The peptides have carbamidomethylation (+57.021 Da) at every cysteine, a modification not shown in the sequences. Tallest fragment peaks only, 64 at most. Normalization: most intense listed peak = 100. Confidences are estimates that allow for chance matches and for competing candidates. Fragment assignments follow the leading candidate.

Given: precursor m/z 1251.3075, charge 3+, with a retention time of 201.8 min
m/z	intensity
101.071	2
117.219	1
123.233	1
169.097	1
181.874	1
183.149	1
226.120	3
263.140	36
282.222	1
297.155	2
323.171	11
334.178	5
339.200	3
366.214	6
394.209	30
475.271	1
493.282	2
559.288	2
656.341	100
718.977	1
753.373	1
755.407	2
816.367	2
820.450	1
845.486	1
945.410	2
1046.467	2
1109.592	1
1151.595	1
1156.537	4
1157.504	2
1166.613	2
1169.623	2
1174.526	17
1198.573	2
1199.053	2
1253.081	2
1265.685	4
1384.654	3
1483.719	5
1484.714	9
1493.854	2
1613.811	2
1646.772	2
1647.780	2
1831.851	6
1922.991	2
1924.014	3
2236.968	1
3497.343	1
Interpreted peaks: 263.140 = y2, 334.178 = y3, 559.288 = y5, 656.341 = y6, 755.407 = y7, 1109.592 = y11, 1166.613 = y12, 816.367 = b7, 945.410 = b8, 1046.467 = b9, 1174.526 = b10, 1384.654 = b12, 1483.719 = b13, 1646.772 = b14, 1831.851 = b16, 1157.504 = b10-NH3, 1198.573 = b21-H2O++, 169.097 = internal AP, 226.120 = internal QP, 297.155 = internal PQA, 323.171 = internal PPQ, 339.200 = internal QPI, 394.209 = internal PPQA, 101.071 = imm. Q, 1484.714 = b13 M+1, 1647.780 = b14 M+1
Peptide candidates:
1. KEEEQATETQPIVYGQPQLMLTAGPSVAVPPQAPF: 90%
Modified residues: none; Chemical formula: C168H263N41O54S; Calculated monoisotopic mass: 3750.8815 Da; Mass error: +5.1 ppm; Explained intensity: 85%; Cleavages seen: 15 of 34; Organism: Homo sapiens; Measured neutral mass: 3750.901 Da; Stretches of unproven order: K1-T7, P11-I12, G15-Q16, P17-A23, P25-A28, P31-Q32, P34-F35

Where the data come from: Derived from Homo sapiens. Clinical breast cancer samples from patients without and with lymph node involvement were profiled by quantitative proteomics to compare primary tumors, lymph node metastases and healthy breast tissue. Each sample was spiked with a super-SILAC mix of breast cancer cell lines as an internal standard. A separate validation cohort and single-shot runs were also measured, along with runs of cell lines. Sample conditions: material: cell line. Fragmented using HCD.